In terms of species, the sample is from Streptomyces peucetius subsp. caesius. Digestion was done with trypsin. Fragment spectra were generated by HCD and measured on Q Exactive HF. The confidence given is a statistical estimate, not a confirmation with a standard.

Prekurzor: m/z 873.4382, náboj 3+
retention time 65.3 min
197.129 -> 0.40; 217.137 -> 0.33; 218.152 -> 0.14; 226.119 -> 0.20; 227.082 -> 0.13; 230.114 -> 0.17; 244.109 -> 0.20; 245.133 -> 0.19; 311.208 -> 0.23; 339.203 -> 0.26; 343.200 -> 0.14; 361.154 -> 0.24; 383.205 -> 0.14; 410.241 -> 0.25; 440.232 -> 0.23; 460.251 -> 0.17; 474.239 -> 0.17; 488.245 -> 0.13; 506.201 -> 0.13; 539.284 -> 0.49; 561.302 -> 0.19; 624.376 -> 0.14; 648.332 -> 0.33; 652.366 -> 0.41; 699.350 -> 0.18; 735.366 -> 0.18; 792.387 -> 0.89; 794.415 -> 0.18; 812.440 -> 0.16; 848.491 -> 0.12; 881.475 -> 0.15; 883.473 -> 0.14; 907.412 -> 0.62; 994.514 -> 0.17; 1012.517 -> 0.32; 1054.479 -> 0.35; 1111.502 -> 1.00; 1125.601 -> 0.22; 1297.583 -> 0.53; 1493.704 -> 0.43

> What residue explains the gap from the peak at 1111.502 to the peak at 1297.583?
Gap: 186.081 | Match: tryptophan (W) | Residue mass: 186.079

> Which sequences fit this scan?
* IMTGAPAGLAELPVWGFDGSSTNQAK, firm

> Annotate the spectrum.
218.152 -> y2, 460.251 -> y4, 561.302 -> y5, 648.332 -> y6, 735.366 -> y7, 792.387 -> y8, 907.412 -> y9, 1054.479 -> y10, 1111.502 -> y11, 1297.583 -> y12, 1493.704 -> y14, 245.133 -> b2, 474.239 -> b5, 699.350 -> b8, 812.440 -> b9, 883.473 -> b10, 1012.517 -> b11, 1125.601 -> b12, 994.514 -> b11-18, 217.137 -> a2, 197.129 -> internal PV, 226.119 -> internal GAP, 230.114 -> internal TGA, 244.109 -> internal WG, 339.203 -> internal PAGL, 361.154 -> internal MTGA, 410.241 -> internal PAGLA, 440.232 -> internal PVWG, 506.201 -> internal WGFD, 539.284 -> internal PAGLAE

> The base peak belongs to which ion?
The ion y11 gives the peak at m/z 1111.502; it corresponds to the last 11 residues (GFDGSSTNQAK), charge 1+.

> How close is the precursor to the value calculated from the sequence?
+3.1 ppm, based on a calculated m/z of 873.4355.

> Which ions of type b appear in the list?
b2, b5, b8, b9, b10, b11 and b12.